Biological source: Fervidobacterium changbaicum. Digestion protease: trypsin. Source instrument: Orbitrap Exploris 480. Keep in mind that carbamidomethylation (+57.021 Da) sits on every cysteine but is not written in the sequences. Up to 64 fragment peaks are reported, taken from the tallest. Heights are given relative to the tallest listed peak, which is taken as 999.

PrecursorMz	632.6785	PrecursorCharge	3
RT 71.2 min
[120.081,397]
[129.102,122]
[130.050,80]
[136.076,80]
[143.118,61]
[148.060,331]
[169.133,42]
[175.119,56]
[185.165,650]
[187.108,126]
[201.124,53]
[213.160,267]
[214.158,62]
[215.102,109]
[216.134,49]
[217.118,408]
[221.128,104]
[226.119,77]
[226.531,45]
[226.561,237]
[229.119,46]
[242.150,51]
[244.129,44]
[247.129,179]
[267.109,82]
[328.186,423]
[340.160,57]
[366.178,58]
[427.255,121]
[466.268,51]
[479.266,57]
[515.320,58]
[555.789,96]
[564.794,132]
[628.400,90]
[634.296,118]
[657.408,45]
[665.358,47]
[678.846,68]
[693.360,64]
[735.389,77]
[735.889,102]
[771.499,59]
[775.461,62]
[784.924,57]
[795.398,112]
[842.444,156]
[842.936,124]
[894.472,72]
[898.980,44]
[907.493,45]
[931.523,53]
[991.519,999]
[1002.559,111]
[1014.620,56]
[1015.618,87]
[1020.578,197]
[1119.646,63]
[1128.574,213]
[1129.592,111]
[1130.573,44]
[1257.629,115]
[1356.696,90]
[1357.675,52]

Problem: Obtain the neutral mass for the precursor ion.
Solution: That works out to 1895.014 Da: (m/z − 1.00728) × 3.

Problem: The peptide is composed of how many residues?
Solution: Residues: 17.

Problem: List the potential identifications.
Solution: VLDVIVEHPVYGEITGR
Match confidence: near certain

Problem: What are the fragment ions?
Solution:
y1 175.12
y7 795.40
y8 894.47
y9 991.52
y10 1128.57
y10^2+ 564.79
y11 1257.63
y12 1356.70
y12^2+ 678.85
y13^2+ 735.39
y14^2+ 784.92
y15^2+ 842.44
y16^2+ 898.98
b2 213.16
b3 328.19
b4 427.26
b9 1002.56
y10-18^2+ 555.79
a2 185.17
DV-28 internal 187.11
LD-28 internal 201.12
DV internal 215.10
LD internal 229.12
EH internal 267.11
VEH internal 366.18
Y immonium 136.08
y13^2+ M+1 735.89

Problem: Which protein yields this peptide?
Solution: Transcription repressor NadR (CBS1_01435, A0AAE5X9Q0), residues 90 to 106.

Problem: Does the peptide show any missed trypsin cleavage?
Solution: Missed cleavages: none.

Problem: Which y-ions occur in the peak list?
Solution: y1, y7, y8, y9, y10, y11, y12, y13, y14, y15 and y16.

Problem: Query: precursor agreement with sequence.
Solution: Calculated m/z: 632.6790; error: -0.8 ppm.